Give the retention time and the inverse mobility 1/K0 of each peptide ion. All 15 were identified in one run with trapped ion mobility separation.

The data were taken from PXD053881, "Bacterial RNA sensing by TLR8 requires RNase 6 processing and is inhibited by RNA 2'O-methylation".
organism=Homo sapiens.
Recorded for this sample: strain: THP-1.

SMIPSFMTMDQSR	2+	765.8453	73.4	0.992
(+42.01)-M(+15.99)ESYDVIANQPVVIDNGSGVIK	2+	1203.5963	80.0	1.308
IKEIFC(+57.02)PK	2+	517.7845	20.6	0.865
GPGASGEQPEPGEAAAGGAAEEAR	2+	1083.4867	23.5	1.177
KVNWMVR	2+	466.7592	19.4	0.805
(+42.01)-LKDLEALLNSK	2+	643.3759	75.1	0.957
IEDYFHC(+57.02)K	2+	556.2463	22.9	0.878
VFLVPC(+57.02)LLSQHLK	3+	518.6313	76.3	0.855
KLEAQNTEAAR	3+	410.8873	5.9	0.741
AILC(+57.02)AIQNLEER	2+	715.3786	66.0	1.035
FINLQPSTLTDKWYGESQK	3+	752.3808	70.9	0.928
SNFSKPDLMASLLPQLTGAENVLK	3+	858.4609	87.7	0.979
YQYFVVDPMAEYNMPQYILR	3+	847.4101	89.1	0.980
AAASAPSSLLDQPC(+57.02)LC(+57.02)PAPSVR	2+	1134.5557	67.0	1.221
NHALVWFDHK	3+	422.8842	30.7	0.738